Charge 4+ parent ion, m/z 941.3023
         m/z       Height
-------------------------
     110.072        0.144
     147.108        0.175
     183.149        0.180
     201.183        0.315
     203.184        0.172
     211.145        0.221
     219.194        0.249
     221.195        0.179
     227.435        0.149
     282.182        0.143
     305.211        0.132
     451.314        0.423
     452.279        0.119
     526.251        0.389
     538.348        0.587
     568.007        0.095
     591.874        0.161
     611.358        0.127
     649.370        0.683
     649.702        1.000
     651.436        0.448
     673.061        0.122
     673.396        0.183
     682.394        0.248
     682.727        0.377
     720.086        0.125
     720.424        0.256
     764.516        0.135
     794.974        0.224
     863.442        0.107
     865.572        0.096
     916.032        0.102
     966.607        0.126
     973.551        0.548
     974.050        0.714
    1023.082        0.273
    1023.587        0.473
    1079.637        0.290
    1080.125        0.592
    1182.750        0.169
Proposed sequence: (+304.21)-FAQK(+304.21)VPTAHLEDVLPLAEDITTILSK(+304.21)
Reliability: 99%
Mass error: +1.4 ppm; Bonds covered: 14 of 25; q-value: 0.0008; Neutral mass: 3761.180 Da
Peaks accounted for:
y1	451.314
y2	538.348
y3	651.436
y4	764.516
y5	865.572
y6	966.607
b1	452.279
b5	1182.750
b5++	591.874
b9++	794.974
b10+++	568.007
b11++	916.032
b12++	973.551
b12+++	649.370
b13++	1023.082
b13+++	682.394
b14++	1079.637
b14+++	720.086
int(LP-CO)	183.149
int(LP)	211.145
int(PLA)	282.182
int(PLAED)	526.251
Imm-H	110.072
cleaved tag	305.211
b12+++ M+1	649.702
b13+++ M+1	682.727
b14+++ M+1	720.424
b12++ M+1	974.050
b13++ M+1	1023.587

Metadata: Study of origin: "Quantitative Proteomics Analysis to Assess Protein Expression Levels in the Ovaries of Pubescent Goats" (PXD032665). Derived from Capra hircus. Recorded for this sample: strain: Anhui white goat; material: ovary; itraq mix: prepubertal and pubertal ovaries. The digesting enzyme was trypsin. The instrument used was Q Exactive HF.